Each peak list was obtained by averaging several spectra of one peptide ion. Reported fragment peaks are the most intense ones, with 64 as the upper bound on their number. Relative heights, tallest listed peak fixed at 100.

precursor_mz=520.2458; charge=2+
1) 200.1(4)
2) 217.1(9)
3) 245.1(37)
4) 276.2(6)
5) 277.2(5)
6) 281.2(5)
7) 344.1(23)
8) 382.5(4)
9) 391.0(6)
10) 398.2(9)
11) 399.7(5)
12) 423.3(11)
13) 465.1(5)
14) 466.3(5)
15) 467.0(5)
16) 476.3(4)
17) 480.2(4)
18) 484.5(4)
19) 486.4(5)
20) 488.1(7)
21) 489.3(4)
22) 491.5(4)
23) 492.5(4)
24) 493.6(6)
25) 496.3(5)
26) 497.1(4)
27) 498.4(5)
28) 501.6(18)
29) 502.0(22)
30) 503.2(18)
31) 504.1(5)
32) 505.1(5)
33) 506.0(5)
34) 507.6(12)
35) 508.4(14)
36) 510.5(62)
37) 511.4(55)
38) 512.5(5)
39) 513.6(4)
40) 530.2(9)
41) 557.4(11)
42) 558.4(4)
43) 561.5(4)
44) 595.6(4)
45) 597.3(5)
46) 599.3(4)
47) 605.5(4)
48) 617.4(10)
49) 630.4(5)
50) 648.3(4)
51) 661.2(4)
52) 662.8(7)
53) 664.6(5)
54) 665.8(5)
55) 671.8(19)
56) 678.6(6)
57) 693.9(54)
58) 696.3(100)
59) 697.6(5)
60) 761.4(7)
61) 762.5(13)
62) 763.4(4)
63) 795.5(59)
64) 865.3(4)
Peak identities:
217.1: a2
245.1: b2
276.2: y2
344.1: b3
398.2: y6^2
423.3: y3
510.5: y4
530.2: b4
599.3: b5-H2O
617.4: b5
696.3: y5
795.5: y6
865.3: b7
Best match: DEVWSFTR
Confidence in the match: 0.99
Next best: none
Chemical formula: C47H66N12O15
Calculated monoisotopic mass: 1038.4771 Da
Share of listed intensity explained: 44%
Species: Schizosaccharomyces pombe
Order taken from the database: D1-E2

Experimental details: The sample analysed here came from Schizosaccharomyces pombe. Which fragmentation method? CID. MS2 resolution: low (0.5 m/z tolerance).